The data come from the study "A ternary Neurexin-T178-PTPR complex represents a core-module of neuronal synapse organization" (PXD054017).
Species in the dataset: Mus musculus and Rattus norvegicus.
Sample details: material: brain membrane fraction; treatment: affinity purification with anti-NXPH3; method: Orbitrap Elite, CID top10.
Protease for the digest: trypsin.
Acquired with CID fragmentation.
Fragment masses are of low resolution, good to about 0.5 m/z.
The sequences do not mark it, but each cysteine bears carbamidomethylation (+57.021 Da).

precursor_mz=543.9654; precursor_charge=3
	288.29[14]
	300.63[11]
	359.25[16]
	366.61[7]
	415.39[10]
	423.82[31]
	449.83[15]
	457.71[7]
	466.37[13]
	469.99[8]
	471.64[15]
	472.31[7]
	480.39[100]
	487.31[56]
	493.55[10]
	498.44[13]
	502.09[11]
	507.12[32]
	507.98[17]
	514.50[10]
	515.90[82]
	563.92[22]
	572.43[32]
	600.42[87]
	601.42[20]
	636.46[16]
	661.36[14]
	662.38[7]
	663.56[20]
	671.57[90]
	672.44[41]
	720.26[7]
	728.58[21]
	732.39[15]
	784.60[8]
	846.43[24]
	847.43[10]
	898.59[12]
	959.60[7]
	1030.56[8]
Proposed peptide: AHD(-18.01)QNLANLALQALR (0.80)
Measured neutral mass: 1628.874 Da
Peaks accounted for:
	288.29[14] y2
	300.63[11] ?
	359.25[16] y3
	366.61[7] b7++
	415.39[10] ?
	423.82[31] b8++
	449.83[15] y8++
	457.71[7] ?
	466.37[13] ?
	469.99[8] ?
	471.64[15] ?
	472.31[7] ?
	480.39[100] b9++
	487.31[56] y4
	493.55[10] ?
	498.44[13] ?
	502.09[11] ?
	507.12[32] ?
	507.98[17] ?
	514.50[10] ?
	515.90[82] b10++
	563.92[22] ?
	572.43[32] b11++
	600.42[87] y5
	601.42[20] y5 isotope
	636.46[16] b12++
	661.36[14] b6
	662.38[7] b6 isotope
	663.56[20] ?
	671.57[90] y6
	672.44[41] y6 isotope
	720.26[7] ?
	728.58[21] b14++
	732.39[15] b7
	784.60[8] y7
	846.43[24] b8
	847.43[10] b8 isotope
	898.59[12] y8
	959.60[7] b9
	1030.56[8] b10